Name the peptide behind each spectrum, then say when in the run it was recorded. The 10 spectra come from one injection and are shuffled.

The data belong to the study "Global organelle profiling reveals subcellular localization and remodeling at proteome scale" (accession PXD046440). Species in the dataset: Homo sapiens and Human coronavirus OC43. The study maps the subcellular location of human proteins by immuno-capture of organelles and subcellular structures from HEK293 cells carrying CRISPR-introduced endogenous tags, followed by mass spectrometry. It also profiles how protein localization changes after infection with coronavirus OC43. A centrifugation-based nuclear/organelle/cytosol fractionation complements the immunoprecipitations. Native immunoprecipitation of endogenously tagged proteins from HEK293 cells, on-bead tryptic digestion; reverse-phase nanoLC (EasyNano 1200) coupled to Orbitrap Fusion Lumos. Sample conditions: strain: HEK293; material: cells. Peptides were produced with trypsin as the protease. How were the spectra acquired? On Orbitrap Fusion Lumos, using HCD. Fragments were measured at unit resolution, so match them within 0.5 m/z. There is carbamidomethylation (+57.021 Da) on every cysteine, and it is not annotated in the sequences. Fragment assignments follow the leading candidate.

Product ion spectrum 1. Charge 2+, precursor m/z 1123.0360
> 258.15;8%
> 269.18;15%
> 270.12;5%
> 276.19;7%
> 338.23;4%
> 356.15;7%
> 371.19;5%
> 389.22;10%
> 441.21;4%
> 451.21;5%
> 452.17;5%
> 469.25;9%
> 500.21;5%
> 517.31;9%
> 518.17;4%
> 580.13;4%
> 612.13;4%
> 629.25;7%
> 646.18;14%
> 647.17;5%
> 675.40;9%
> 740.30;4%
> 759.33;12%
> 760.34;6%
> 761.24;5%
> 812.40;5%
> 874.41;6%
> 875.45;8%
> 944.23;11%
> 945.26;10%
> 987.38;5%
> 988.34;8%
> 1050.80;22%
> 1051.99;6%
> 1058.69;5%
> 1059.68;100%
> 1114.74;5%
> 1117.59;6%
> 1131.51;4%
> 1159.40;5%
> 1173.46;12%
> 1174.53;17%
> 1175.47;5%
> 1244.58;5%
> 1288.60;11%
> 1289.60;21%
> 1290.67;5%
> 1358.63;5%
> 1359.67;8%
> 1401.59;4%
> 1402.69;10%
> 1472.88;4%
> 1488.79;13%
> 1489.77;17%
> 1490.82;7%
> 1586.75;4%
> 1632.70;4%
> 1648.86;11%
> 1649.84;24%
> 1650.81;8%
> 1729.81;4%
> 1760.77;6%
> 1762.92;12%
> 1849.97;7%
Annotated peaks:
y2	276.19
y3	389.22
y4	517.31
y5	646.18
y6	759.33
y7	874.41
y8	987.38
y10	1173.46
y11	1288.60
y12	1401.59
y13	1488.79
y14	1648.86
y2-H2O	258.15
y3-H2O	371.19
y4-NH3	500.21
y5-NH3	629.25
b7-NH3	580.13
b8-NH3	740.30
y5 isotope	647.17
y6 isotope	760.34
Rank 1: GAPGNSLCSLDGELDIEQIEK
ID confidence: very strong
Other possibilities: none
Recorded at 53.7 min

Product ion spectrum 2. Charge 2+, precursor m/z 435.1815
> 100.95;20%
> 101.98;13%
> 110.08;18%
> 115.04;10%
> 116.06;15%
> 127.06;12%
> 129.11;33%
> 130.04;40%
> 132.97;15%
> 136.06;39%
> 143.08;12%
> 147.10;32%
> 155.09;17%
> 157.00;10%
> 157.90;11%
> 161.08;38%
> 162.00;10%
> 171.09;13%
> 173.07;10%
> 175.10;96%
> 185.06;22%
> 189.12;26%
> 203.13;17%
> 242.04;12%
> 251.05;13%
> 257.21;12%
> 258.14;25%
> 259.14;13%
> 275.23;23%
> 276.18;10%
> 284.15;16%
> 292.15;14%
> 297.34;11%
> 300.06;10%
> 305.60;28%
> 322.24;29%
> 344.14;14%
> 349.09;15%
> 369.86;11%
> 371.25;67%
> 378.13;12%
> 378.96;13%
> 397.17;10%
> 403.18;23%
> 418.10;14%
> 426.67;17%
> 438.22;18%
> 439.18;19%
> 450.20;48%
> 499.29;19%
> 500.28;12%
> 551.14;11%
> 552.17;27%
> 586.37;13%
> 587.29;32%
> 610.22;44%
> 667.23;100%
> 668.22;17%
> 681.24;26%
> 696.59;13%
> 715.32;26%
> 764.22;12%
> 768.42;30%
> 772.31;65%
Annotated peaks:
y1	175.10
y2	322.24
y3	450.20
y4	610.22
y4++	305.60
y5	667.23
b2	203.13
b2-H2O	185.06
b3-H2O	242.04
y5 isotope	668.22
Rank 1: DSGCQFR
ID confidence: very strong
Other possibilities: none
Recorded at 7.9 min

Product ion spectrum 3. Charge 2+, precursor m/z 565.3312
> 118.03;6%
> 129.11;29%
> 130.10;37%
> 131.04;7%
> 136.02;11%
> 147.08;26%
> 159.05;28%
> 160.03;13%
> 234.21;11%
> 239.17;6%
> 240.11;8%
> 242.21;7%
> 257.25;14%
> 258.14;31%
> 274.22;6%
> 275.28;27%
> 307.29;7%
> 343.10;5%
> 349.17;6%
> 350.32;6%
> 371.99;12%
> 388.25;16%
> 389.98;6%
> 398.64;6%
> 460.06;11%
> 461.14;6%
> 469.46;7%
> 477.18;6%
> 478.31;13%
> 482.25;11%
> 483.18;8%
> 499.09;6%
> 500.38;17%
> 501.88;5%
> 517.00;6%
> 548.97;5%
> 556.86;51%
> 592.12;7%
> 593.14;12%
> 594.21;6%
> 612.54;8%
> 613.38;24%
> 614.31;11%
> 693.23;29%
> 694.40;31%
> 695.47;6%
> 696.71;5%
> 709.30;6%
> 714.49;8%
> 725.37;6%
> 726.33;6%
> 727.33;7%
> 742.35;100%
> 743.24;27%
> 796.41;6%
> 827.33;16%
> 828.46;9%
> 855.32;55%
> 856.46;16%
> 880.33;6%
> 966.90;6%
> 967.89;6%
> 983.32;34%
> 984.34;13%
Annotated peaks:
y1	147.08
y2	275.28
y3	388.25
b4	500.38
b5	613.38
b6	742.35
b7	855.32
b8	983.32
y1-NH3	130.10
y2-H2O	257.25
b4-H2O	482.25
a2	258.14
a1 or y1-H2O	129.11
b5 isotope	614.31
b7 isotope	856.46
b8 isotope	984.34
Rank 1: RETLLEIQK
ID confidence: very strong
Other possibilities: none
Recorded at 21.2 min

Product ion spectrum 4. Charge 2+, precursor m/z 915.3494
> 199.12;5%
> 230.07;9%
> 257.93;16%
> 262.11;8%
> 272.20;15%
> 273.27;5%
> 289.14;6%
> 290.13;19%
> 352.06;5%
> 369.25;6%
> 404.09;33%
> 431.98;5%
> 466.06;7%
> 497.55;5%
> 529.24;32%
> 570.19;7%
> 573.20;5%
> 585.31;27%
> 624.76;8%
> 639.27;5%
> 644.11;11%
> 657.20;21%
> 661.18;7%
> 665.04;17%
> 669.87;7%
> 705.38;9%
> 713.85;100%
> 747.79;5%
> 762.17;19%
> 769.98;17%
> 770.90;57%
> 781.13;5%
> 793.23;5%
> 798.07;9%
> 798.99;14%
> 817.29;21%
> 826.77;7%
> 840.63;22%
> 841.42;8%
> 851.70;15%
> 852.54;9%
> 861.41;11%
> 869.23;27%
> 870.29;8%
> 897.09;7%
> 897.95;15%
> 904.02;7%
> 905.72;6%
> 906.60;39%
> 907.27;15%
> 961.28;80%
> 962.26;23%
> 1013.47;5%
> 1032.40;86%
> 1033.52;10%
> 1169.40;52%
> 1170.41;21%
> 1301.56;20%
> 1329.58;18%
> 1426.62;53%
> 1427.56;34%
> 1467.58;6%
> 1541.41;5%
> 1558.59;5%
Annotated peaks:
y2	272.20
y3	431.98
y4	529.24
y5	657.20
y6	817.29
y8	961.28
y9	1032.40
y10	1169.40
y10++	585.31
y11	1329.58
y12	1426.62
y12++	713.85
y13++	770.90
b2	290.13
b3	404.09
b5	661.18
b6	798.07
b7	869.23
b9	1013.47
b11	1301.56
b13	1558.59
y5-H2O	639.27
b5-NH3	644.11
b6-NH3	781.13
b13-NH3	1541.41
a2	262.11
precursor-H2O++	906.60
precursor-NH3++	907.27
b7 isotope	870.29
y8 isotope	962.26
y9 isotope	1033.52
y10 isotope	1170.41
y12 isotope	1427.56
Rank 1: CENPCHAGSCQPCPR
ID confidence: very strong
Other possibilities: none
Recorded at 8.9 min

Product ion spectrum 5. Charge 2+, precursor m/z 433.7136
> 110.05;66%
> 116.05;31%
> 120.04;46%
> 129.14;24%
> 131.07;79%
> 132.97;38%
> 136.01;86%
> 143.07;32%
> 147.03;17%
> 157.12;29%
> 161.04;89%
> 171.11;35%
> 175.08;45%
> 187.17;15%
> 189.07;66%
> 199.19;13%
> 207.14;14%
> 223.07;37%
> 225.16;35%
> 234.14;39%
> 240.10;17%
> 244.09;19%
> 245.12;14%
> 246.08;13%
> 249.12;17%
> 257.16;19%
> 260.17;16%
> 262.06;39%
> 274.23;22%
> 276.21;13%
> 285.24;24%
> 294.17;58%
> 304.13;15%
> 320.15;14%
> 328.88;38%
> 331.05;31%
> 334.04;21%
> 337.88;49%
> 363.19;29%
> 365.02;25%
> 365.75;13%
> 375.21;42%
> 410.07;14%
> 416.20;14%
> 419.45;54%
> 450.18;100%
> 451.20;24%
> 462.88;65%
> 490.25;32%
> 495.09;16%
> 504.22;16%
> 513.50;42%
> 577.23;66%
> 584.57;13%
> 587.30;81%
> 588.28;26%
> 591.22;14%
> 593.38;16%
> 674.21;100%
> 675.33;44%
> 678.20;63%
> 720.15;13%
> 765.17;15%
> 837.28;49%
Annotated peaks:
y1	175.08
y3	375.21
y4	490.25
y5	577.23
y6	678.20
b2	189.07
y1-H2O	157.12
y2-H2O	244.09
b7-H2O	674.21
a2	161.04
y2 or a3	262.06
b7-H2O isotope	675.33
Rank 1: TSTSDLSR
ID confidence: very strong
Other possibilities: none
Recorded at 6.8 min

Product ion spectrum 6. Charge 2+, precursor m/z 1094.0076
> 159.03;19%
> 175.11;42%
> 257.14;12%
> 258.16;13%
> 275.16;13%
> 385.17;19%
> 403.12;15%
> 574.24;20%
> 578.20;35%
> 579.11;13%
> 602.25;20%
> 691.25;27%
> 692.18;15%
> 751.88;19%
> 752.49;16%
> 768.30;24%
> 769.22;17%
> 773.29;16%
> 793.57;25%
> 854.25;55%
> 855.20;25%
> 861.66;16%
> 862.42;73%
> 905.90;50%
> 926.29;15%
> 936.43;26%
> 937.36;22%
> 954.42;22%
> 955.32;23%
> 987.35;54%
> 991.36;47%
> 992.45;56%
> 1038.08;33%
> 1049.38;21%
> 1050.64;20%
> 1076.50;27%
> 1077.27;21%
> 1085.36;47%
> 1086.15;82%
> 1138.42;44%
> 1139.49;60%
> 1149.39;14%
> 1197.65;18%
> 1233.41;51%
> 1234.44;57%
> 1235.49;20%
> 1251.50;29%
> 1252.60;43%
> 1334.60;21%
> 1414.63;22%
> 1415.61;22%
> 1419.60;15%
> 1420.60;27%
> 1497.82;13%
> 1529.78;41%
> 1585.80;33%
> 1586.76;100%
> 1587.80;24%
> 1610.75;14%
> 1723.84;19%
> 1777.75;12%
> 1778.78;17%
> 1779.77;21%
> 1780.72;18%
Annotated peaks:
y1	175.11
y4	578.20
y5	691.25
y6	854.25
y7	991.36
y8	1138.42
y9	1251.50
y10	1414.63
y12	1585.80
y12++	793.57
y14++	905.90
y15++	987.35
b5	602.25
b7	773.29
b8	936.43
b9	1049.38
a5	574.24
precursor-H2O++	1085.36
y4 isotope	579.11
y5 isotope	692.18
y6 isotope	855.20
y10 isotope	1415.61
Rank 1: LTYSHGNYLFHYICQDR
ID confidence: very strong
Other possibilities: none
Recorded at 37.3 min

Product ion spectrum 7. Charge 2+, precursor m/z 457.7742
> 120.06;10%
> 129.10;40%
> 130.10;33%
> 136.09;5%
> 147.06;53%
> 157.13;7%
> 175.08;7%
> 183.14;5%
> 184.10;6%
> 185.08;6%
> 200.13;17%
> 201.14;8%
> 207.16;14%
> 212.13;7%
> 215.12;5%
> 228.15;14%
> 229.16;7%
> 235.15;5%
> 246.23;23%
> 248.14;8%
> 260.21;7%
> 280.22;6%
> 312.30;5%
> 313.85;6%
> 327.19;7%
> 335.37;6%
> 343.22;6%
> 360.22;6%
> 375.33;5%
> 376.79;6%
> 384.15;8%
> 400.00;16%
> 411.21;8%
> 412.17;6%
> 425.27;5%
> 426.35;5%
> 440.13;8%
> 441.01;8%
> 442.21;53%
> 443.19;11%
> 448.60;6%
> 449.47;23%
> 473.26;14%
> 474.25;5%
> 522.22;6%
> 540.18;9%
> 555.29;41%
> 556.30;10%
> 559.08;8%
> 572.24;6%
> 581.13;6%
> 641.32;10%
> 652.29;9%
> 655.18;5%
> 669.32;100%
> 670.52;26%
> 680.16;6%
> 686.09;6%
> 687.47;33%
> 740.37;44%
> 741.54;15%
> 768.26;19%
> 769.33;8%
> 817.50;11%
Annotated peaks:
y1	147.06
y2	246.23
y3	360.22
y4	473.26
y6	687.47
b2	228.15
b3	327.19
b4	442.21
b5	555.29
b6	669.32
b7	768.26
y3-NH3	343.22
b4-NH3	425.27
b6-NH3	652.29
a1	129.10
a2	200.13
a6	641.32
b4 isotope	443.19
y4 isotope	474.25
b5 isotope	556.30
b6 isotope	670.52
b7 isotope	769.33
Rank 1: RAVDLNVK
ID confidence: very strong
Other possibilities: none
Recorded at 12.0 min

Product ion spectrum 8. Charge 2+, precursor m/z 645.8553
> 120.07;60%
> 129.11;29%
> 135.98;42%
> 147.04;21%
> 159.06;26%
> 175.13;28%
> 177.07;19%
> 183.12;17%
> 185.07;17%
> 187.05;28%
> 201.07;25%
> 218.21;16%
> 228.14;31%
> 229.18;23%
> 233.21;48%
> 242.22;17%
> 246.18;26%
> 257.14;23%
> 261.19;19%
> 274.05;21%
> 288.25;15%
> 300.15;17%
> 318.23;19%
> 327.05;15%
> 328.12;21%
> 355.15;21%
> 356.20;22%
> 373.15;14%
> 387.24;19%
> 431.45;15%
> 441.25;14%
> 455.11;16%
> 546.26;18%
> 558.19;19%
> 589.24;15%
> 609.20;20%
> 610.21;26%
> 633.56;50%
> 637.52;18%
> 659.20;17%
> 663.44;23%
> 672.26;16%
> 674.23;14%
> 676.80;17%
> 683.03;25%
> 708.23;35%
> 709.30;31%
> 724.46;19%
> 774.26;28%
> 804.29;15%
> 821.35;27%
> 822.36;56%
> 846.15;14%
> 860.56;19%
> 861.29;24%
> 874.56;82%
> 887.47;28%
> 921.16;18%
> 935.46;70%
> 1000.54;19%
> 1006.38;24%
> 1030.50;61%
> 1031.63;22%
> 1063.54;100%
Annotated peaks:
y1	175.13
y4	546.26
y5	674.23
y7	874.56
y9	1030.50
b2	261.19
b3	318.23
b3-H2O	300.15
a2	233.21
immonium F	120.07
y9 isotope	1031.63
Rank 1: LFGVSLQELER
ID confidence: very strong
Other possibilities: none
Recorded at 53.4 min

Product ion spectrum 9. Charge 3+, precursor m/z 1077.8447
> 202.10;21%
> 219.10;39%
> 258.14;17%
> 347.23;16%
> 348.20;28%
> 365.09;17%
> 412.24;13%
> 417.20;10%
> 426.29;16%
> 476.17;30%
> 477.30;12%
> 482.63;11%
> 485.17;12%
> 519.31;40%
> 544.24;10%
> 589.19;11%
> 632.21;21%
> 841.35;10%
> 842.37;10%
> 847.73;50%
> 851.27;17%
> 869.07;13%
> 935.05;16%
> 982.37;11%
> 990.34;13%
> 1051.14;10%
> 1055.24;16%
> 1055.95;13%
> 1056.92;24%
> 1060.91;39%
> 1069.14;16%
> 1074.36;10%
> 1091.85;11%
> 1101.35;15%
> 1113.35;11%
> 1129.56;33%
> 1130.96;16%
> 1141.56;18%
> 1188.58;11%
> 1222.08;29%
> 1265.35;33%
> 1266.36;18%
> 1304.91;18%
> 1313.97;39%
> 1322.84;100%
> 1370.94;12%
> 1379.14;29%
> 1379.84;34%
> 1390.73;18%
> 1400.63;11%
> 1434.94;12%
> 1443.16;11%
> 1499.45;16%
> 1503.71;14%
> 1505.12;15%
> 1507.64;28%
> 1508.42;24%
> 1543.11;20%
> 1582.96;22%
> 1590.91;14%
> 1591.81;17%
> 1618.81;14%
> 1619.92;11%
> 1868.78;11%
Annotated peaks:
y3	347.23
y5	519.31
y8	847.73
y11	1188.58
y13	1390.73
y14	1503.71
y15	1618.81
y17++	935.05
y19++	1055.95
y21++	1141.56
y22++	1222.08
y23++	1265.35
y25++	1379.14
y27++	1507.64
b2	219.10
b3	348.20
b4	476.17
b5	589.19
b28++	1543.11
b26++ or y26++	1443.16
b4 isotope	477.30
y15 isotope	1619.92
Rank 1: AM[Oxidation]EQINSCTALQHLDLSDNNISQIGDLSK
ID confidence: very strong
Other possibilities: none
Recorded at 52.9 min

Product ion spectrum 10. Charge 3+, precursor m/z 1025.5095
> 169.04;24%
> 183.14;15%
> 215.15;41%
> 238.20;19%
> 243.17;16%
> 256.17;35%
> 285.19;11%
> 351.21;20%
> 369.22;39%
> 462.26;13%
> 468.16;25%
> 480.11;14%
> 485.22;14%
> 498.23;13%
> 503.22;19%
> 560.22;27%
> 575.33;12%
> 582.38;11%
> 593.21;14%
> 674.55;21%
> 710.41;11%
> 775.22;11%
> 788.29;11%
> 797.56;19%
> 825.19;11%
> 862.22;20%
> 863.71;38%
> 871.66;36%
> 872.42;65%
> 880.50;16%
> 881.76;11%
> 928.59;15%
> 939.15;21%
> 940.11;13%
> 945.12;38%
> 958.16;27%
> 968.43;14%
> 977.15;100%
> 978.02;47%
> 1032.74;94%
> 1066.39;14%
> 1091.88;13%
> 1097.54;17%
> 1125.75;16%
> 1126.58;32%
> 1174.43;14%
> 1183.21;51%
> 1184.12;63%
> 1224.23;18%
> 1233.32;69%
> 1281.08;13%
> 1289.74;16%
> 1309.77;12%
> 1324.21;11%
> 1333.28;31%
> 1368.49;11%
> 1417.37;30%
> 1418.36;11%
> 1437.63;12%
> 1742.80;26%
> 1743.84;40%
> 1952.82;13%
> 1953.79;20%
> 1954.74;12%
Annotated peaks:
y5	503.22
y6	560.22
y7	674.55
y8	775.22
y9	862.22
y11	1066.39
y13	1309.77
y14	1437.63
y15++	788.29
y17	1742.80
y17++	871.66
y18++	928.59
y19	1952.82
y19++	977.15
y21++	1097.54
y23++	1183.21
y27++	1368.49
y28+++	945.12
b2	243.17
b5	498.23
b7	710.41
y5-H2O	485.22
b6-H2O	593.21
a2	215.15
b18-H2O++ or y28-H2O+++	939.15
Rank 1: ELPASLVNGLQPLPAHQENGFSTNGPSGDK
ID confidence: very strong
Other possibilities: none
Recorded at 50.6 min